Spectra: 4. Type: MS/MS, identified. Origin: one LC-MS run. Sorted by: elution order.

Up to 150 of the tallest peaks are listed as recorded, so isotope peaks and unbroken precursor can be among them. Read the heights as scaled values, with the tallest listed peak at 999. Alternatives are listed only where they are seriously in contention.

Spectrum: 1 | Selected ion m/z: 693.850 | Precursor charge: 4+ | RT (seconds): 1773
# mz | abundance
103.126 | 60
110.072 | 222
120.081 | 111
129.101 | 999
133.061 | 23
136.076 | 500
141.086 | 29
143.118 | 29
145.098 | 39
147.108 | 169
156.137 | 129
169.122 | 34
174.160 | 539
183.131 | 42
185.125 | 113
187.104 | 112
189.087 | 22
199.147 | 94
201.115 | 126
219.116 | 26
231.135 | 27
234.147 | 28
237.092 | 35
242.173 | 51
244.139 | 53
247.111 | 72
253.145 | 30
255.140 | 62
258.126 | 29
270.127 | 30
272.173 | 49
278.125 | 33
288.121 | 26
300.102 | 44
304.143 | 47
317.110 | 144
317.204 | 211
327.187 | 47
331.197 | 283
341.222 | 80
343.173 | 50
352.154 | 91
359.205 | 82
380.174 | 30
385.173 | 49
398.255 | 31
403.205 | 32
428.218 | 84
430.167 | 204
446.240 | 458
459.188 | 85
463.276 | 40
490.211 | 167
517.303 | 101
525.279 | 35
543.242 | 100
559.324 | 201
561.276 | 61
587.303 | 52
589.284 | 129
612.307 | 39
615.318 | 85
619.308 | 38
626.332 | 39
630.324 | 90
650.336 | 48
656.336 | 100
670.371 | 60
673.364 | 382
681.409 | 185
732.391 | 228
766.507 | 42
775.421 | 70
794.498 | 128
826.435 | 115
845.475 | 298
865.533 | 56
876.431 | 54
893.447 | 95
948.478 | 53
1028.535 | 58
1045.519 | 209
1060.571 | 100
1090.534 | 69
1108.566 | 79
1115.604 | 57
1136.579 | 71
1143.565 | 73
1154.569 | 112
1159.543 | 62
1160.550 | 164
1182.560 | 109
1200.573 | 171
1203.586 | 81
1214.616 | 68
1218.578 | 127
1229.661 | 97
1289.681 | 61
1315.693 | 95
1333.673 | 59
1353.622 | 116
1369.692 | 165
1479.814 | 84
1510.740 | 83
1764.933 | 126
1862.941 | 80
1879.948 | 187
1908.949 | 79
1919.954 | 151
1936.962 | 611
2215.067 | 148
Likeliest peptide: AGIRPVSIASYNHLGNNDGYNLSSPR 99%
Calculated monoisotopic mass: 2771.3739 Da
Intensity explained: 33%
Termini: one end was not made by the enzyme
Fragment matches:
Imm-H: 110.072
Imm-Y: 136.076
y_2-17: 255.140
y_2: 272.173
y_3: 359.205
b_4: 398.255
y_4-18: 428.218
y_4: 446.240
y_5: 559.324
y_6-17: 656.336
y_6: 673.364
b_7: 681.409
b_8: 794.498
b_9: 865.533
y_8-17: 876.431
y_8: 893.447
b_11: 1115.604
y_11-18: 1218.578
b_12: 1229.661
b_14: 1479.814
b_17: 1764.933
b_18-17: 1862.941
b_18: 1879.948
b_19-17: 1919.954
b_19: 1936.962

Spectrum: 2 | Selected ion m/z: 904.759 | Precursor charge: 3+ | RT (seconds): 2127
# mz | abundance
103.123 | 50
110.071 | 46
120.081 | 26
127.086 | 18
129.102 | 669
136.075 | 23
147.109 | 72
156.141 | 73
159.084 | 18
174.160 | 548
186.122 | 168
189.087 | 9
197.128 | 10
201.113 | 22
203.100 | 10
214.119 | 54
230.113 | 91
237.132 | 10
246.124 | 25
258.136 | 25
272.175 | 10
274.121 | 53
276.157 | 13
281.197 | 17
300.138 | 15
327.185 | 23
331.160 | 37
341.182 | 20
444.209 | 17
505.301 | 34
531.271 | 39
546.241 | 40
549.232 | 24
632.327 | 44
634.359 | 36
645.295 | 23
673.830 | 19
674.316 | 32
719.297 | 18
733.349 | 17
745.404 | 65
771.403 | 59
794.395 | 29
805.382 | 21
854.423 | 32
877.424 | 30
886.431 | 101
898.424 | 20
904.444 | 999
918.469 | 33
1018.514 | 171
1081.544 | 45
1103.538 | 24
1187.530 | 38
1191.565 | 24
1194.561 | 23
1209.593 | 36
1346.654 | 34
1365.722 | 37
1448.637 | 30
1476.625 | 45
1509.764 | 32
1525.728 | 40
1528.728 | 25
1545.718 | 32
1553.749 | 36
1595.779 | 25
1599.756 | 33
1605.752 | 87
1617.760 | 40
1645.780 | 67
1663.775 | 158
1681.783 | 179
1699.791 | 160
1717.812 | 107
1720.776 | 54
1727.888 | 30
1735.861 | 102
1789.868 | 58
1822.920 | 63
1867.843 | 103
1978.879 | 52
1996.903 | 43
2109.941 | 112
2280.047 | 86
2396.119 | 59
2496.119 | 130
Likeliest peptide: NVTDGLNQFDGSDHQYFHSIASTR picked at isotope +3 90%
Calculated monoisotopic mass: 2708.2215 Da
Intensity explained: 19%
Fragment matches:
Imm-H: 110.071
Imm-F: 120.081
Imm-Y: 136.075
a_2: 186.122
b_2: 214.119
y_6: 634.359
y_11^2: 673.830
y_7: 771.403
y_8: 918.469
y_9: 1081.544
y_10: 1209.593
y_11: 1346.654
y_14: 1605.752
y_15: 1720.776
y_16: 1867.843
y_17-17: 1978.879
y_18: 2109.941
y_20: 2280.047
y_22: 2496.119

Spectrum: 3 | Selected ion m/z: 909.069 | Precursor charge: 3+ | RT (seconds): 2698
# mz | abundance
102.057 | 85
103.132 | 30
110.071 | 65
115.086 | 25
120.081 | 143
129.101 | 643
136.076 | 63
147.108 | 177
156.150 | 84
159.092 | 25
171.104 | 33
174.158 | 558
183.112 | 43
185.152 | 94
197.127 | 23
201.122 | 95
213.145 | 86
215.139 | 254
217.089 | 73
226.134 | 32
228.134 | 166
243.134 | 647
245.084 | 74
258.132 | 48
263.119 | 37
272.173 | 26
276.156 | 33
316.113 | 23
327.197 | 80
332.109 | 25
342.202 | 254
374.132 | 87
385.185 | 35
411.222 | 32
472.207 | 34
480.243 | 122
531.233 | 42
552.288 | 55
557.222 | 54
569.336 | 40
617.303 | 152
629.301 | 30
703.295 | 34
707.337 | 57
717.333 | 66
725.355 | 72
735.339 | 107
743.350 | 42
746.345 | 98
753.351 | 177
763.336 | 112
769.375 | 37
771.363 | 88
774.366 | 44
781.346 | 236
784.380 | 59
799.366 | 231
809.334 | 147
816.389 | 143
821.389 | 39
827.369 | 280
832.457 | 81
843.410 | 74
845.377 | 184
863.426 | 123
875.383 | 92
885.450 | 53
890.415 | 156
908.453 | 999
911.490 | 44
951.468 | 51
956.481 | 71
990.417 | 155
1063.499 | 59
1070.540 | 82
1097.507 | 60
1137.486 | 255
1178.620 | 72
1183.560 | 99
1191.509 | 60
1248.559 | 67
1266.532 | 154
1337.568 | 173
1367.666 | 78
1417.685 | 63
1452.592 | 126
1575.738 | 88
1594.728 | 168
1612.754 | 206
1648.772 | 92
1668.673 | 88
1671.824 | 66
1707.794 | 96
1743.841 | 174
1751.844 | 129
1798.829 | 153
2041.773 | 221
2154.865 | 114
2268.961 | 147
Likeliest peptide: LEVLNIDEESEDAEFDEEHGFEK picked at isotope +2 99%
Calculated monoisotopic mass: 2722.1770 Da
Intensity explained: 34%
Fragment matches:
Imm-E: 102.057
Imm-H: 110.071
Imm-F: 120.081
y_1-18: 129.101
a_2: 215.139
b_2: 243.134
y_2: 276.156
int. EDA: 316.113
int. SED: 332.109
b_3: 342.202
int. NIDE: 472.207
y_4: 480.243
b_5: 569.336
y_5: 617.303
y_6: 746.345
y_7: 875.383
y_8: 990.417
y_9: 1137.486
y_20^2: 1191.509
y_10: 1266.532
y_11: 1337.568
y_12: 1452.592
y_14: 1668.673
y_17: 2041.773
y_18: 2154.865

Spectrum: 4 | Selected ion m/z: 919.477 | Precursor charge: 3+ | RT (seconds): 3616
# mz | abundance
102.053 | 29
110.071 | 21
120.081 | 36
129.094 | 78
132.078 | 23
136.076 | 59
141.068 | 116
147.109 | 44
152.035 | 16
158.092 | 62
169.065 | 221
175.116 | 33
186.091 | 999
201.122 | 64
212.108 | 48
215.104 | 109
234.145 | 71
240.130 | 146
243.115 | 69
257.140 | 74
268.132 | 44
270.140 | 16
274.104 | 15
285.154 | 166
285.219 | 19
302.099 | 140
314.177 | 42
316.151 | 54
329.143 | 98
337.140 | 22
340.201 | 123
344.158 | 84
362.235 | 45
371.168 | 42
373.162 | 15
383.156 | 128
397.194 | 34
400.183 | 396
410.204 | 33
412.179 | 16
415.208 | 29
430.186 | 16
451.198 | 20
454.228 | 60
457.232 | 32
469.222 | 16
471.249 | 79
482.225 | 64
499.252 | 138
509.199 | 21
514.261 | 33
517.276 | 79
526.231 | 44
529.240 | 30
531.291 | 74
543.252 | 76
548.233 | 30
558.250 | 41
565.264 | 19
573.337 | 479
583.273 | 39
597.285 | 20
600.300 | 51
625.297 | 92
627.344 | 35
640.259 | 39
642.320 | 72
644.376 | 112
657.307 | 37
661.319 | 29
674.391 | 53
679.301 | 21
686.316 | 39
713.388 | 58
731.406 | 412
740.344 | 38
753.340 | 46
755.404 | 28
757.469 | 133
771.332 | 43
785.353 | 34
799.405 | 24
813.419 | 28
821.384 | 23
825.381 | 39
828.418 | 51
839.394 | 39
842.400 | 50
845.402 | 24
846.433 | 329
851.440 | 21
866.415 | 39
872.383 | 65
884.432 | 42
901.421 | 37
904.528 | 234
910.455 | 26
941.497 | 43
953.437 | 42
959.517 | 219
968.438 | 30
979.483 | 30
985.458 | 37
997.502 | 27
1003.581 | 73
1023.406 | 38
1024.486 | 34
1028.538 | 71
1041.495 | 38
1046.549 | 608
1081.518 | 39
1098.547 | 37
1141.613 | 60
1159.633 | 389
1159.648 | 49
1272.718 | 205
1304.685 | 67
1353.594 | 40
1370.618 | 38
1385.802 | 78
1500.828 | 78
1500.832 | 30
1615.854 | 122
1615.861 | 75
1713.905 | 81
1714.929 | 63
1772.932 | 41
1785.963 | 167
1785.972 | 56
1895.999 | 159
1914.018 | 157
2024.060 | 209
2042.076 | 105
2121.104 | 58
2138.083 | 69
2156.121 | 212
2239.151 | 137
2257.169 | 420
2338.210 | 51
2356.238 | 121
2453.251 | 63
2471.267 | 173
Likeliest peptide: ANVDVTNQQAVDDLLLSLDGTPNKSK picked at isotope +1 99%
Calculated monoisotopic mass: 2754.4036 Da
Intensity explained: 56%
Fragment matches:
a_2: 158.092
int. VT: 201.122
int. VD: 215.104
y_2: 234.145
b_3-17: 268.132
int. DGT: 274.104
b_3: 285.154
int. DVT: 316.151
int. PNK: 340.201
int. TNQ: 344.158
int. NQQ: 371.168
b_4-17: 383.156
b_4: 400.183
y_8-17^2: 415.208
int. DDLL: 457.232
b_5-17: 482.225
b_5: 499.252
y_5: 573.337
b_6-17: 583.273
b_6: 600.300
y_7-18: 713.388
y_7: 731.406
b_8-17: 825.381
y_8-18: 828.418
b_8: 842.400
y_8: 846.433
b_9-17: 953.437
y_9: 959.517
y_10-18: 1028.538
b_10: 1041.495
y_10: 1046.549
y_11-18: 1141.613
y_11: 1159.633
y_12: 1272.718
b_13-17: 1353.594
b_13: 1370.618
y_13: 1385.802
y_14: 1500.828
y_15: 1615.854
y_16: 1714.929
y_17: 1785.963
y_18-18: 1895.999
y_18: 1914.018
y_19-18: 2024.060
y_19: 2042.076
y_20: 2156.121
y_21-18: 2239.151
y_21: 2257.169
y_22-18: 2338.210
y_22: 2356.238
y_23-18: 2453.251
y_23: 2471.267

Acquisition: Enzyme: trypsin.